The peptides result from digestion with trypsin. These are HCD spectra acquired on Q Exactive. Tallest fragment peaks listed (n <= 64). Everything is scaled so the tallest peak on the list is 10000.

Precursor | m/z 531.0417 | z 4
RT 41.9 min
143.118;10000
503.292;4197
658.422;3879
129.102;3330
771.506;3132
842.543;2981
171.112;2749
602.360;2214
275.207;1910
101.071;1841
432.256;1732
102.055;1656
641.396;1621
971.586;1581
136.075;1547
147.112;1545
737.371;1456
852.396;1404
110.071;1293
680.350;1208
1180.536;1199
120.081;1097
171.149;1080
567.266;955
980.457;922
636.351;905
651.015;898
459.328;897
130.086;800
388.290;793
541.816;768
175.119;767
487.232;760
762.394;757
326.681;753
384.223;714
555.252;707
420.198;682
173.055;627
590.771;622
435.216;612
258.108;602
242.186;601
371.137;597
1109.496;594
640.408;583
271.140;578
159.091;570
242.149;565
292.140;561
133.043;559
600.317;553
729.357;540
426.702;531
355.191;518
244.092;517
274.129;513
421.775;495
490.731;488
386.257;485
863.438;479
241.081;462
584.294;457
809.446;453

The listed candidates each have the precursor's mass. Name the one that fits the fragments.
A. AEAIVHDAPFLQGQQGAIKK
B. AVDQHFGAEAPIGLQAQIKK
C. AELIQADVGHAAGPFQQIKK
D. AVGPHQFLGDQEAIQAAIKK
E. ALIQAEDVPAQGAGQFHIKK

D
b and y ions matched: 4 for A, 5 for B, 3 for C, 14 for D and 3 for E.

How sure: 99%
Annotation:
| m/z | ion |
|---|---|
| 101.071 | immonium Q |
| 102.055 | immonium E |
| 110.071 | immonium H |
| 120.081 | immonium F |
| 129.102 | y(1)-H2O+ |
| 130.086 | y(1)-NH3+ |
| 143.118 | a(2)+ |
| 147.112 | y(1)+ |
| 171.112 | b(2)+ |
| 173.055 | int. GD |
| 242.149 | int. IQ |
| 242.186 | int. IK |
| 244.092 | int. DQ |
| 258.108 | int. QE |
| 271.140 | int. QAA |
| 275.207 | y(2)+ |
| 292.140 | int. GPH |
| 384.223 | int. AIQA |
| 386.257 | y(7)++ |
| 388.290 | y(3)+ |
| 420.198 | int. GPHQ |
| 421.775 | y(8)++ |
| 459.328 | y(4)+ |
| 541.816 | y(10)-NH3++ |
| 567.266 | b(11)-NH3++ |
| 636.351 | y(12)++ |
| 641.396 | y(6)-NH3+ |
| 651.015 | y(18)+++ |
| 658.422 | y(6)+ |
| 680.350 | int. PHQFLG |
| 737.371 | b(7)+ |
| 771.506 | y(7)+ |
| 842.543 | y(8)+ |
| 971.586 | y(9)+ |